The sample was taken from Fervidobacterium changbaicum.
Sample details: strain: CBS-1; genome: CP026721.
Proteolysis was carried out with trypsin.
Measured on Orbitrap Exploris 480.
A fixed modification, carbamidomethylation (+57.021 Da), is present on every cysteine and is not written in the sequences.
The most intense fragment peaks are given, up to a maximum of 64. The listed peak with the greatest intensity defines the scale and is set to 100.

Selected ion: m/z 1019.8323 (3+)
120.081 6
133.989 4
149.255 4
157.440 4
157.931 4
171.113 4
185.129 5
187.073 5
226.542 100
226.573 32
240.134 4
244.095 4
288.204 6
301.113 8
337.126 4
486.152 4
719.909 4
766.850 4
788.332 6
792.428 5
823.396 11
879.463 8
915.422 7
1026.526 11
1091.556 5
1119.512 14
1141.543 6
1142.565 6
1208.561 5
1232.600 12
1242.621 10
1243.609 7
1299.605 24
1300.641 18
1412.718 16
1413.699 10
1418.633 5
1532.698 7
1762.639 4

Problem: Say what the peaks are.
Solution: 120.08 [imm(F)], 185.13 [b2], 288.20 [y2], 301.11 [internal GEN], 766.85 [b14^2+], 792.43 [y6], 823.40 [b15^2+], 879.46 [y7], 915.42 [b8], 1026.53 [y8], 1119.51 [b10], 1141.54 [y9], 1232.60 [b11], 1242.62 [y10], 1299.61 [y11], 1412.72 [y12], 1418.63 [b13], 1532.70 [b14]

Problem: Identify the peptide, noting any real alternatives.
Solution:
1) AIETAHEYGFLGENILGTDFSFDIEIR (confidence 0.99)

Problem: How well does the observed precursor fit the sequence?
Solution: Using the theoretical m/z of 1019.8329, one obtains an error of -0.5 ppm.

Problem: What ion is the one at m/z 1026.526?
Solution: The signal at m/z 1026.526 corresponds to y8, namely the last 8 residues (FSFDIEIR), charge 1+.

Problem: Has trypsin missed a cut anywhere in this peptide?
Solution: There are none.